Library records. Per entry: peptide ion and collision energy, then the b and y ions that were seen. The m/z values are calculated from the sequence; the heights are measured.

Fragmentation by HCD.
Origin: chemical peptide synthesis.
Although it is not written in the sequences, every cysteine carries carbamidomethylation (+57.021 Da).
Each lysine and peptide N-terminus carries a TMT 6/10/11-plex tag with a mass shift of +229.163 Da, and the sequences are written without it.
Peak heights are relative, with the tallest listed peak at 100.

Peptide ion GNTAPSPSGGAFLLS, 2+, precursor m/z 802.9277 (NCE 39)
[219.134,4] y2,[401.235,7] b2,[502.282,22] b3
[573.319,100] b4,[670.372,4] b5,[757.404,44] b6
[941.489,3] b8,[998.510,1] b9,[1055.532,7] b10
[1126.569,16] b11,[1273.637,4] b12

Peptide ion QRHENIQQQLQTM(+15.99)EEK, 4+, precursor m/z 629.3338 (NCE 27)
[317.684,2] y3++,[376.276,47] y1,[379.211,4] b7+++
[390.719,2] b4++,[391.202,25] y4++,[421.897,16] b8+++
[441.726,45] y5++,[447.741,3] b5++,[464.583,48] b9+++
[502.278,17] b10+++,[504.283,7] b6++,[505.318,55] y2
[505.755,8] y6++,[544.964,12] b11+++,[562.297,5] y7++
[568.312,32] b7++,[578.646,30] b12+++,[627.658,4] b13+++
[632.341,38] b8++,[634.361,79] y3,[670.672,5] b14+++
[696.371,100] b9++,[713.687,2] b15+++,[752.913,73] b10++
[781.396,21] y4,[816.942,77] b11++,[867.466,15] b12++
[882.444,26] y5,[932.470,2] y13++,[940.984,3] b13++
[1005.505,1] b14++,[1010.503,5] y6

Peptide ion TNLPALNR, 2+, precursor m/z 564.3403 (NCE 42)
[175.119,69] y1,[285.672,2] y5++,[289.162,8] y2
[331.218,21] b1,[402.246,5] y3,[445.261,69] b2
[473.283,4] y4,[558.345,100] b3,[570.336,49] y5
[655.398,10] b4,[683.420,14] y6,[726.435,54] b5
[797.463,19] y7,[839.519,11] b6